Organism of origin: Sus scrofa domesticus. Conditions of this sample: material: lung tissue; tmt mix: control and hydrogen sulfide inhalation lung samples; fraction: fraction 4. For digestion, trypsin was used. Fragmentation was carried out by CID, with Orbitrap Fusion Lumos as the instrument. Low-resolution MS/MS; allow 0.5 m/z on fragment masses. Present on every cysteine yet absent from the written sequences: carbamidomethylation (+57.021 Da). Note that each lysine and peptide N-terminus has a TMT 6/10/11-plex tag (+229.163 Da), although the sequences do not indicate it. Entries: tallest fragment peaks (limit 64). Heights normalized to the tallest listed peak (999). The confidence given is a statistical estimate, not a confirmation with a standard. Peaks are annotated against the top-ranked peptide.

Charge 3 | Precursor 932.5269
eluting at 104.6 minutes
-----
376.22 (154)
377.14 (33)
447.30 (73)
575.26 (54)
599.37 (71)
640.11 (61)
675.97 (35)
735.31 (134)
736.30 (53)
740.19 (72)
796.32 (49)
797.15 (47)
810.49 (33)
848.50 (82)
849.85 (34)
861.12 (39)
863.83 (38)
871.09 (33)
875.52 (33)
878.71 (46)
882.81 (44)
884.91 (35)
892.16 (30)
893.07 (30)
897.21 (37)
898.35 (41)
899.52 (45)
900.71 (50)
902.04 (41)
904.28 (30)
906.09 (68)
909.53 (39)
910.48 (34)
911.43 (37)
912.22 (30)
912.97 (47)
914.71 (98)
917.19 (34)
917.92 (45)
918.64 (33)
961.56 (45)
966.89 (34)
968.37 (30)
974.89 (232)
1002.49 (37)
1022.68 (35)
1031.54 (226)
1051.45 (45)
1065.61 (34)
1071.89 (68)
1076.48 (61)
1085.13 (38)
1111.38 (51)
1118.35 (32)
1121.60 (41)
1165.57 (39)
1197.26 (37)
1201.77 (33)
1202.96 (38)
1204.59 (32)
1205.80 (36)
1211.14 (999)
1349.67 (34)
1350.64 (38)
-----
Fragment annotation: [(376.22, "y1+ +K"), (447.30, "y2+ +A"), (575.26, "y3+ +Q"), (735.31, "y4+ +C"), (848.50, "y5+ +L"), (961.56, "y6+ +L"), (1076.48, "y7+ +D"), (1204.59, "y8+ +Q"), (599.37, "b3+ +QIQ"), (1051.45, "b7+"), (1165.57, "b8+ +N"), (1349.67, "b10+ +LA"), (974.89, "b15++"), (1031.54, "b16++ +L"), (1211.14, "b19++ +CQA"), (377.14, "y1+ iso1"), (736.30, "y4+ iso1")]
Possible identities:
  QIQPLELNLAELQDLLCQAK [99%]
PTMs: only the fixed ones | Formula: C118[13C]8H213N29[15N]2O37S | Calculated mass: 2794.5668 Da | Precursor mass error: -2.9 ppm | Share of listed intensity explained: 55% | Observed mass: 2794.559 Da